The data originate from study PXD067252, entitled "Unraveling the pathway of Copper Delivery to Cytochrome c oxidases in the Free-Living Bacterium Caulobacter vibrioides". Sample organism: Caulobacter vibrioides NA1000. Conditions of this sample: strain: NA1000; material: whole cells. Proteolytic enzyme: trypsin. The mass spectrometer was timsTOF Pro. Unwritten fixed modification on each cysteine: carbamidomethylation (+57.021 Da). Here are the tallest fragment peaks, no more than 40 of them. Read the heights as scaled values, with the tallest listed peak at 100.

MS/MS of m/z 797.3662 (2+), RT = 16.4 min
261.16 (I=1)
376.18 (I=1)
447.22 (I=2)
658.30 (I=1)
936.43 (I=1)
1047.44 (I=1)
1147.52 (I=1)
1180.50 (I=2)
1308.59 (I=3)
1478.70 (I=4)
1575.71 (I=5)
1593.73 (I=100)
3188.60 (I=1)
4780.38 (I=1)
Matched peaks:
| m/z | ion |
|---|---|
| 261.16 | y2 |
| 376.18 | y3 |
| 447.22 | y4 |
| 936.43 | y9 |
| 1180.50 | y11 |
| 1308.59 | y12 |
| 1478.70 | y14 |
| 658.30 | b6 |
| 1147.52 | b11 |
| 1593.73 | precursor |
Candidate: DGLKDESSSEVADNK
Probability correct: 90%
Mods: none
Backbone bonds with an ion: 7 of 14
Protein: Sec-independent protein translocase protein TatA (tatA, B8GX57)
Position in protein: 42-56
Organism: Caulobacter vibrioides
Measured neutral mass: 1592.718 Da
Order taken from the database: G2-L3, D5-E6, S7-V11, N14-K15